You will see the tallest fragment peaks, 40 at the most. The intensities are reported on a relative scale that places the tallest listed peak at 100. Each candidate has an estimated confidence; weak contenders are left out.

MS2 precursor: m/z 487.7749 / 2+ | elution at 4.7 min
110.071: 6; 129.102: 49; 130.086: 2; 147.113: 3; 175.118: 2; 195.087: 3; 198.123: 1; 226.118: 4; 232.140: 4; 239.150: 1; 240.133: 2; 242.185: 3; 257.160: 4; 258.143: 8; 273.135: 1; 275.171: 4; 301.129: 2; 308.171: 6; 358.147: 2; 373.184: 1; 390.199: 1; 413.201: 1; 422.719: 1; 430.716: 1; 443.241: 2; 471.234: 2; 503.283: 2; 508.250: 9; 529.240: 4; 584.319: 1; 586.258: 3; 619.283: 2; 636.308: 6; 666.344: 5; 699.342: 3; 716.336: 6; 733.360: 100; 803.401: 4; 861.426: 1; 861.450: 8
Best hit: IKPQFEGR
Chance of being right: 99%
Chemical formula: C44H71N13O12
Monoisotopic mass: 973.5345 Da
Share of listed intensity explained: 54%
Backbone bonds with an ion: 6 of 7
Observed mass: 973.535 Da
Assignments:
175.12  y1
232.14  y2
508.25  y4
636.31  y5
733.36  y6
861.45  y7
242.19  b2
619.28  y5-NH3
716.34  y6-NH3
422.72  y7-NH3²⁺
198.12  internal PQ-CO
226.12  internal PQ
373.18  internal PQF

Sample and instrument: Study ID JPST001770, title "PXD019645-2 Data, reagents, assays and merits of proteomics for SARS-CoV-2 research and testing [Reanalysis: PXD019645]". Proteins were digested with trypsin. The measurements were made on Orbitrap Fusion Lumos.